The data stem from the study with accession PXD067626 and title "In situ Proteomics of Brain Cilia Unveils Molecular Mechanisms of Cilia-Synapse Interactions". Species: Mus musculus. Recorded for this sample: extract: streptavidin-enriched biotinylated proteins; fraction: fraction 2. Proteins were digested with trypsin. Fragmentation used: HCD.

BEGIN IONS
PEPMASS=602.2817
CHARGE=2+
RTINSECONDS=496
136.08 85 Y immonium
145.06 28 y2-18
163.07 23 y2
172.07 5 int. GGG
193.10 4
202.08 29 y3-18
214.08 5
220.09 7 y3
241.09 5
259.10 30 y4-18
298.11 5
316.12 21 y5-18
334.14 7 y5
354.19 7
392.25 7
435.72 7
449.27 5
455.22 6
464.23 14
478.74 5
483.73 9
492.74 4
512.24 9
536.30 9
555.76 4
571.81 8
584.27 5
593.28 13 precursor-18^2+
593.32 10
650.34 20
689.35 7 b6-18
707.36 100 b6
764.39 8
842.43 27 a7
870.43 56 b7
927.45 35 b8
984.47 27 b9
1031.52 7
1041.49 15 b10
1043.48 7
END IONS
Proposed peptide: [+304.2071]-GGSGGSYGGGGS
P(correct): 85%
Lower-ranked matches: n/a
Modified residues: a TMTpro tag on the N-terminus
Molecular formula: C42[13C]7H75N13[15N]2O20
Calculated mass: 1202.5488 Da
Backbone bonds with an ion: 5 of 11
Source protein: Keratin, type I cytoskeletal 9 (KRT9, P35527)
Protein positions: 491-502
Neutral mass: 1202.549 Da
Termini: one end was not made by the enzyme
Order not shown by the fragments: G1-S6, G11-S12